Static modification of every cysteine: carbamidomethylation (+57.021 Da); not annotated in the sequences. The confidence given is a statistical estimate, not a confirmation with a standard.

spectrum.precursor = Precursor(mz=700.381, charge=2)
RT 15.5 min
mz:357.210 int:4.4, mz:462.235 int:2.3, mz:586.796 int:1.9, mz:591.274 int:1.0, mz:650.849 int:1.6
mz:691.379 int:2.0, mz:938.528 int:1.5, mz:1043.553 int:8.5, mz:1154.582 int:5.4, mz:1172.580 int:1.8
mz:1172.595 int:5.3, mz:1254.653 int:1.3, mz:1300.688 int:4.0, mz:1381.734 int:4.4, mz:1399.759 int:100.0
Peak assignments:
462.235  y3 +WEK
591.274  y4 +E
1043.553  y8
1172.595  y9 +E
586.796  y9++
1300.688  y10 +K
650.849  y10++
357.210  b3 +VKE
938.528  b8
1154.582  y9-H2O
691.379  parent-H2O++
1399.759  parent
Peptide: VKEPQKVEWEK - almost certain
Formula: C64H102N16O19; Matched intensity: 95%; Backbone bonds with an ion: 5 of 10; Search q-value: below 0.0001; Taxon: Caulobacter vibrioides; Neutral mass: 1398.747 Da; Stretches of unproven order: P4-V7, W9-K11

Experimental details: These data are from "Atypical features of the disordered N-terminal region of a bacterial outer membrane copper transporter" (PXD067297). Origin (species): Caulobacter vibrioides NA1000. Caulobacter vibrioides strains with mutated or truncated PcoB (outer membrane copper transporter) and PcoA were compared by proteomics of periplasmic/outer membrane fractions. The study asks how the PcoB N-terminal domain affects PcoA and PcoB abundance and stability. Sample details: strain: NA1000; medium: PYE. Protein cleavage by trypsin. MS instrument: timsTOF Pro.